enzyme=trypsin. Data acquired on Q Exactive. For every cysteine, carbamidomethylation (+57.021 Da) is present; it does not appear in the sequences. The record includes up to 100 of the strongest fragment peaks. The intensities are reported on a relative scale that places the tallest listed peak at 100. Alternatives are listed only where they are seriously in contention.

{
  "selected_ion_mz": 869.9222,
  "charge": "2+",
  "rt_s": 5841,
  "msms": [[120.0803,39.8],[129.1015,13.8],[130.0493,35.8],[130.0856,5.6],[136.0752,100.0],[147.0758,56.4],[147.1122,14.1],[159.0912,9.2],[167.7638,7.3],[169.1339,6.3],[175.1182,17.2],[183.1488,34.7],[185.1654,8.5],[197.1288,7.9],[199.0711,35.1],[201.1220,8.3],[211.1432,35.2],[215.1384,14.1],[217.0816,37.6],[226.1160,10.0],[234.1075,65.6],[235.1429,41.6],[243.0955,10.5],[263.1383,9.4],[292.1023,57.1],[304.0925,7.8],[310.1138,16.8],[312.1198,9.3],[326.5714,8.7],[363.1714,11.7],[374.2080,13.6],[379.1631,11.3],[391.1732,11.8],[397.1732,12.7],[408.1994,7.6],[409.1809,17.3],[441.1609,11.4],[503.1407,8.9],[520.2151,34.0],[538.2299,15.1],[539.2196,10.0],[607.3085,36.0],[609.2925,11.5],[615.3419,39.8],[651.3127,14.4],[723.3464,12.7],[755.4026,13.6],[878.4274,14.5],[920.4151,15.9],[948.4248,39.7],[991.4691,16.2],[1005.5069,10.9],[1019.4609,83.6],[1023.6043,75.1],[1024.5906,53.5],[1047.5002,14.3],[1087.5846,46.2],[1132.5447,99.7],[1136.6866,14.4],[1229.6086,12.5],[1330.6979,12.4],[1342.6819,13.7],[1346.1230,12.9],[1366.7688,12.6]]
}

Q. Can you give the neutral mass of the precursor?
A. 1737.830 Da, which is the difference m/z − 1.00728 multiplied by 2.

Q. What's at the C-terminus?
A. The residue is glutamine (Q).

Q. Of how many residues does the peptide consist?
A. Residue count: 15.

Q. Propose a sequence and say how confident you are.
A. {"YVFNTEGHALPIYSQ": "99%"}

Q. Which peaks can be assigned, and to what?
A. y1+ = 147.0758, y2+ = 234.1075, y3+ = 397.1732, y5+ = 607.3085, b2+ = 263.1383, b8+ = 948.4248, b9+ = 1019.4609, b10+ = 1132.5447, b11+ = 1229.6086, b12+ = 1342.6819, y1-NH3+ = 130.0493, y2-NH3+ = 217.0816, y3-H2O+ = 379.1631, a2+ = 235.1429, a9+ = 991.4691, internal-LP-CO = 183.1488, internal-LP = 211.1432, internal-PIY = 374.2080, immonium F = 120.0803, immonium Y = 136.0752

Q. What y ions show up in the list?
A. y1, y2, y3 and y5.